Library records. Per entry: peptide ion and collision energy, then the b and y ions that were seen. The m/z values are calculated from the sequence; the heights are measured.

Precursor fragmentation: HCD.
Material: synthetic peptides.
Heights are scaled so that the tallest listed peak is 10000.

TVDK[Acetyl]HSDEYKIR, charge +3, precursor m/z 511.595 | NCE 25
mass = 175.119, I = 100, id = y(1)
mass = 201.123, I = 1200, id = b(2)
mass = 288.203, I = 100, id = y(2)
mass = 290.184, I = 400, id = y(4)++
mass = 316.150, I = 100, id = b(3)
mass = 354.706, I = 200, id = y(5)++
mass = 416.298, I = 200, id = y(3)
mass = 455.735, I = 300, id = y(7)++
mass = 524.265, I = 900, id = y(8)++
mass = 579.361, I = 200, id = y(4)
mass = 609.317, I = 900, id = y(9)++
mass = 666.831, I = 10000, id = y(10)++
mass = 708.404, I = 100, id = y(5)
mass = 716.365, I = 900, id = y(11)++
mass = 825.374, I = 200, id = b(7)
mass = 910.463, I = 200, id = y(7)
mass = 954.416, I = 200, id = b(8)

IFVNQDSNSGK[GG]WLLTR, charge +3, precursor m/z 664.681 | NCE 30
mass = 175.119, I = 2600, id = y(1)
mass = 261.160, I = 10000, id = b(2)
mass = 276.167, I = 3701, id = y(2)
mass = 360.228, I = 900, id = b(3)
mass = 389.251, I = 5200, id = y(3)
mass = 465.780, I = 400, id = y(6)++
mass = 502.335, I = 4099, id = y(4)
mass = 537.806, I = 600, id = y(8)++
mass = 638.344, I = 1100, id = y(10)++
mass = 688.414, I = 7402, id = y(5)
mass = 695.857, I = 1600, id = y(11)++
mass = 759.887, I = 1700, id = y(12)++
mass = 816.908, I = 6899, id = y(13)++
mass = 858.939, I = 700, id = b(14)++
mass = 866.442, I = 5698, id = y(14)++
mass = 930.552, I = 800, id = y(6)
mass = 939.977, I = 2400, id = y(15)++
mass = 987.573, I = 2500, id = y(7)
mass = 1074.605, I = 1899, id = y(8)
mass = 1188.648, I = 1200, id = y(9)
mass = 1275.680, I = 1400, id = y(10)
mass = 1390.707, I = 1700, id = y(11)

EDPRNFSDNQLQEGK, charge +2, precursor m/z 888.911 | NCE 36
mass = 147.113, I = 900, id = y(1)
mass = 204.134, I = 3201, id = y(2)
mass = 245.077, I = 100, id = b(2)
mass = 333.177, I = 1899, id = y(3)
mass = 461.235, I = 1200, id = y(4)
mass = 466.228, I = 400, id = y(8)++
mass = 498.231, I = 100, id = b(4)
mass = 538.226, I = 300, id = b(9)++
mass = 574.320, I = 1000, id = y(5)
mass = 602.255, I = 500, id = b(10)++
mass = 718.350, I = 700, id = y(12)++
mass = 766.876, I = 10000, id = y(13)++
mass = 816.421, I = 900, id = y(7)
mass = 846.374, I = 200, id = b(7)
mass = 931.448, I = 1300, id = y(8)
mass = 961.401, I = 600, id = b(8)
mass = 1018.480, I = 400, id = y(9)
mass = 1075.444, I = 400, id = b(9)
mass = 1203.503, I = 700, id = b(10)
mass = 1279.591, I = 100, id = y(11)
mass = 1316.587, I = 400, id = b(11)
mass = 1444.645, I = 100, id = b(12)

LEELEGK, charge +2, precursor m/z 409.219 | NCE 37
mass = 147.113, I = 2000, id = y(1)
mass = 204.134, I = 10000, id = y(2)
mass = 243.134, I = 4600, id = b(2)
mass = 333.177, I = 4199, id = y(3)
mass = 372.177, I = 900, id = b(3)
mass = 446.261, I = 2700, id = y(4)
mass = 575.304, I = 3000, id = y(5)
mass = 704.346, I = 2900, id = y(6)

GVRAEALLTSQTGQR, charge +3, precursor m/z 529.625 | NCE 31
mass = 175.119, I = 900, id = y(1)
mass = 292.661, I = 200, id = b(6)++
mass = 295.156, I = 300, id = y(5)++
mass = 303.178, I = 200, id = y(2)
mass = 313.198, I = 200, id = b(3)
mass = 338.672, I = 300, id = y(6)++
mass = 349.203, I = 500, id = b(7)++
mass = 360.199, I = 2200, id = y(3)
mass = 389.196, I = 400, id = y(7)++
mass = 405.745, I = 500, id = b(8)++
mass = 456.269, I = 1000, id = b(9)++
mass = 461.247, I = 4500, id = y(4)
mass = 499.785, I = 100, id = b(10)++
mass = 513.278, I = 800, id = b(5)
mass = 584.315, I = 3601, id = b(6)
mass = 589.305, I = 3000, id = y(5)
mass = 614.338, I = 200, id = b(12)++
mass = 676.337, I = 5400, id = y(6)
mass = 697.399, I = 10000, id = b(7)
mass = 765.423, I = 200, id = y(14)++
mass = 777.385, I = 6099, id = y(7)
mass = 810.483, I = 3999, id = b(8)
mass = 890.469, I = 1000, id = y(8)
mass = 911.531, I = 700, id = b(9)
mass = 998.563, I = 200, id = b(10)

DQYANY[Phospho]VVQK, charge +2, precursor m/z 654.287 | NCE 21
mass = 147.113, I = 1200, id = y(1)
mass = 244.093, I = 10000, id = b(2)
mass = 275.171, I = 1400, id = y(2)
mass = 374.240, I = 1300, id = y(3)
mass = 407.156, I = 3999, id = b(3)
mass = 451.213, I = 100, id = y(7)++
mass = 473.308, I = 1000, id = y(4)
mass = 478.193, I = 1899, id = b(4)
mass = 532.744, I = 4800, id = y(8)++
mass = 592.236, I = 400, id = b(5)
mass = 596.774, I = 600, id = y(9)++
mass = 716.338, I = 1500, id = y(5)
mass = 830.381, I = 5298, id = y(6)
mass = 835.266, I = 600, id = b(6)
mass = 901.418, I = 8398, id = y(7)
mass = 934.334, I = 800, id = b(7)
mass = 1033.403, I = 800, id = b(8)
mass = 1064.481, I = 9199, id = y(8)
mass = 1161.461, I = 700, id = b(9)

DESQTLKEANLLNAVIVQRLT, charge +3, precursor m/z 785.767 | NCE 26
mass = 120.066, I = 400, id = y(1)
mass = 233.150, I = 500, id = y(2)
mass = 245.077, I = 300, id = b(2)
mass = 332.109, I = 200, id = b(3)
mass = 365.235, I = 300, id = y(6)++
mass = 389.251, I = 1100, id = y(3)
mass = 414.769, I = 300, id = y(7)++
mass = 460.167, I = 200, id = b(4)
mass = 507.309, I = 100, id = y(9)++
mass = 517.309, I = 2000, id = y(4)
mass = 558.762, I = 1500, id = b(10)++
mass = 561.215, I = 200, id = b(5)
mass = 615.304, I = 3501, id = b(11)++
mass = 616.378, I = 4399, id = y(5)
mass = 671.846, I = 1700, id = b(12)++
mass = 674.299, I = 500, id = b(6)
mass = 728.868, I = 2800, id = b(13)++
mass = 729.462, I = 7300, id = y(6)
mass = 764.386, I = 10000, id = b(14)++
mass = 813.920, I = 2300, id = b(15)++
mass = 828.530, I = 3501, id = y(7)
mass = 870.462, I = 800, id = b(16)++
mass = 899.567, I = 1500, id = y(8)
mass = 919.997, I = 200, id = b(17)++
mass = 931.437, I = 200, id = b(8)
mass = 1002.474, I = 400, id = b(9)
mass = 1013.610, I = 3101, id = y(9)
mass = 1062.076, I = 1000, id = b(19)++
mass = 1116.517, I = 600, id = b(10)
mass = 1118.618, I = 200, id = b(20)++
mass = 1126.694, I = 400, id = y(10)
mass = 1229.601, I = 800, id = b(11)
mass = 1342.685, I = 400, id = b(12)

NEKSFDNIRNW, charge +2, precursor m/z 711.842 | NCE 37
mass = 205.097, I = 1200, id = y(1)
mass = 244.093, I = 900, id = b(2)
mass = 319.140, I = 300, id = y(2)
mass = 372.188, I = 200, id = b(3)
mass = 459.220, I = 600, id = b(4)
mass = 475.241, I = 1000, id = y(3)
mass = 588.325, I = 600, id = y(4)
mass = 590.299, I = 1200, id = y(9)++
mass = 654.820, I = 200, id = y(10)++
mass = 702.368, I = 3601, id = y(5)
mass = 817.395, I = 1899, id = y(6)
mass = 964.464, I = 3701, id = y(7)
mass = 1051.496, I = 10000, id = y(8)
mass = 1179.591, I = 2000, id = y(9)

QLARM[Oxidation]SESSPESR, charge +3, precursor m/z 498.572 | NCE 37
mass = 175.119, I = 1801, id = y(1)
mass = 242.150, I = 400, id = b(2)
mass = 244.627, I = 5200, id = y(4)++
mass = 262.151, I = 7998, id = y(2)
mass = 288.143, I = 500, id = y(5)++
mass = 391.194, I = 2500, id = y(3)
mass = 488.246, I = 10000, id = y(4)
mass = 575.278, I = 2800, id = y(5)
mass = 591.264, I = 400, id = y(10)++
mass = 626.783, I = 2000, id = y(11)++
mass = 662.310, I = 5801, id = y(6)
mass = 683.325, I = 700, id = y(12)++
mass = 791.353, I = 900, id = y(7)
mass = 832.398, I = 200, id = b(7)
mass = 878.385, I = 700, id = y(8)

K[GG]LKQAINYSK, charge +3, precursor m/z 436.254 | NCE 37
mass = 147.113, I = 3999, id = y(1)
mass = 234.145, I = 8999, id = y(2)
mass = 356.229, I = 1400, id = b(2)
mass = 397.208, I = 5000, id = y(3)
mass = 511.251, I = 10000, id = y(4)
mass = 612.383, I = 1000, id = b(4)
mass = 624.335, I = 2700, id = y(5)
mass = 683.420, I = 1300, id = b(5)
mass = 695.372, I = 2900, id = y(6)
mass = 823.431, I = 1100, id = y(7)
mass = 951.526, I = 700, id = y(8)

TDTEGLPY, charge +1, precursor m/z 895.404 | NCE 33
mass = 182.081, I = 700, id = y(1)
mass = 217.082, I = 700, id = b(2)
mass = 279.134, I = 10000, id = y(2)
mass = 318.130, I = 1100, id = b(3)
mass = 504.194, I = 2200, id = b(5)
mass = 617.278, I = 800, id = b(6)